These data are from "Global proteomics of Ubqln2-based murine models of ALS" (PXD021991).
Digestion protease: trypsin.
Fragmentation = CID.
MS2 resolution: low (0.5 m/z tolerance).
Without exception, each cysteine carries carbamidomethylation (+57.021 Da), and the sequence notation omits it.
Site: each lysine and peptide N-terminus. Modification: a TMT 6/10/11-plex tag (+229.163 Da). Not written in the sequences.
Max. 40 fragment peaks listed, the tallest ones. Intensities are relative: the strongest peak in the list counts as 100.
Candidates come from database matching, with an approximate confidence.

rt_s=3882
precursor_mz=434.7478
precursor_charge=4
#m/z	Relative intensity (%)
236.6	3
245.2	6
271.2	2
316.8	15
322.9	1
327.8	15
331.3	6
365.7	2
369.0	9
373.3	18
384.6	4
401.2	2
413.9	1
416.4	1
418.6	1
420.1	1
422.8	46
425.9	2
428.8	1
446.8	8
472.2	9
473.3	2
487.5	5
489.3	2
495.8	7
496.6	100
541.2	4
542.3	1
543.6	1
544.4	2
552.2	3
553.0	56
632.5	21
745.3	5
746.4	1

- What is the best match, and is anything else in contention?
  1) GGGACLFNRPTK (99%)

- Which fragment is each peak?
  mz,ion
316.8,b5 2+
331.3,y6 3+
369.0,y7 3+
373.3,b6 2+ or a3
401.2,b3
422.8,y5 2+
446.8,b7 2+
472.2,b4
473.3,b4 isotope
496.6,y6 2+
553.0,y7 2+
632.5,b5 or y8 2+
745.3,b6
746.4,b6 isotope

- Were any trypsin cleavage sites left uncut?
  No, none.

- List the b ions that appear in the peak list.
  b3, b4, b5, b6 and b7.